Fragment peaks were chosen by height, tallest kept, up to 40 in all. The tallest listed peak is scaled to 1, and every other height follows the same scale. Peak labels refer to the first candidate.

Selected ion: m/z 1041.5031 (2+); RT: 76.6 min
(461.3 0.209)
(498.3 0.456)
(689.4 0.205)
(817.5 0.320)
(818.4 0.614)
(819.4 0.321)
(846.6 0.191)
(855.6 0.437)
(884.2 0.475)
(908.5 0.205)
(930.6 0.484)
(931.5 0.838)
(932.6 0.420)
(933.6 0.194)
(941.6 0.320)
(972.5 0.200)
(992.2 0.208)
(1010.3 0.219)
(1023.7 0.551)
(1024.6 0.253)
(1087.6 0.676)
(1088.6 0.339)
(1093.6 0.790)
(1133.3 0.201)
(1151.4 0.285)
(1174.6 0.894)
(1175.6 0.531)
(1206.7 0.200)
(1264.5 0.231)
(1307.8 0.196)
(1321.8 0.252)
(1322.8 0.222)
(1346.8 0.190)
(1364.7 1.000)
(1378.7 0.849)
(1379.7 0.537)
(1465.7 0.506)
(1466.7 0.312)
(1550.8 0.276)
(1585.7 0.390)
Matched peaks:
y4: 461.3
y6: 689.4
y7: 818.4
y7 M+1: 819.4
y16-H2O(2+): 846.6
y16(2+): 855.6
y17(2+): 884.2
b9: 908.5
y8: 931.5
y8 M+1: 932.6
y18(2+): 941.6
y19(2+): 992.2
y10: 1087.6
y10 M+1: 1088.6
b12: 1151.4
y11: 1174.6
y11 M+1: 1175.6
b13: 1264.5
y12: 1321.8
y12 M+1: 1322.8
y13: 1378.7
y13 M+1: 1379.7
y14: 1465.7
y14 M+1: 1466.7
Peptide: VTDGPFSGFSGVIEEVNAEK - 0.99
Formula: C92H140N22O33 | Calculated monoisotopic mass: 2080.9953 Da | Error: -1.8 ppm | Share of listed intensity explained: 63% | Bonds covered: 13 of 19 | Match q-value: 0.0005 | Neutral mass: 2080.992 Da | Order not shown by the fragments: P5-F6, G11-V12, E15-V16, N17-K20

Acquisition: Digested with trypsin. How were the spectra acquired? On LTQ Orbitrap Velos, using CID. Fragment masses are of low resolution, good to about 0.5 m/z.